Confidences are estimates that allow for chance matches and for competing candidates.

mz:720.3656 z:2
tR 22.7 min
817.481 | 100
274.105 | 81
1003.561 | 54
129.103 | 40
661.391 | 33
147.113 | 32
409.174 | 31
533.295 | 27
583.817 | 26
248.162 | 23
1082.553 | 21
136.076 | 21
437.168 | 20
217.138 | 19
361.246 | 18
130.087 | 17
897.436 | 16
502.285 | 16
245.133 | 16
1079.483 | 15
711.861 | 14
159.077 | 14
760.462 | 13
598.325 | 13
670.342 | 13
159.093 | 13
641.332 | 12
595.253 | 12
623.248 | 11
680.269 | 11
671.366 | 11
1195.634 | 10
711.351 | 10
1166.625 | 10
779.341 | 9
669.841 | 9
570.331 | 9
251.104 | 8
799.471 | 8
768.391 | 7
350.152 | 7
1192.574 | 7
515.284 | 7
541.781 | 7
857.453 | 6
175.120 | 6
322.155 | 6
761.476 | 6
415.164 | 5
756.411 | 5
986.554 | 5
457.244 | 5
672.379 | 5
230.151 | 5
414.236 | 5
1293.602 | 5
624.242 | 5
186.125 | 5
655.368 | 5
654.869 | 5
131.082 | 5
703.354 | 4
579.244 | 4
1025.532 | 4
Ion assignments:
mz,ion
129.103,y1-H2O
130.087,y1-NH3
131.082,a2
136.076,imm Y
147.113,y1
159.077,b2
159.093,imm W
186.125,internal-KG
230.151,y2-H2O
248.162,y2
274.105,b3
322.155,internal-YW-CO
350.152,internal-YW
361.246,y3
409.174,a4
414.236,internal-KGDL
437.168,b4
502.285,y9++
515.284,y5-H2O
533.295,y5
583.817,y10++
595.253,a5
623.248,b5
641.332,y11++
661.391,y6
669.841,y12++
670.342,y12++ M+1
680.269,b6
760.462,y7
779.341,b7
799.471,y8-H2O
817.481,y8
1003.561,y9
1079.483,b10
1166.625,y10
1192.574,b11
Interpretation: TGDYWGVKGDLTK
Match confidence: 0.99
Modified residues: none; Molecular formula: C65H98N16O21; Calculated monoisotopic mass: 1438.7092 Da; Mass error: +5.1 ppm; Share of listed intensity explained: 76%; Cleavages seen: 11 of 12; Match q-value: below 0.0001; Neutral mass: 1438.717 Da

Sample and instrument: The study covers Nitratidesulfovibrio vulgaris str. Hildenborough and Methanococcus maripaludis S2. Sample conditions: material: whole cells; medium: CCMA medium, anaerobic, 37 °C; time: stationary phase. Proteins were digested with trypsin. The spectra come from Orbitrap Exploris 480, and fragmentation was by HCD.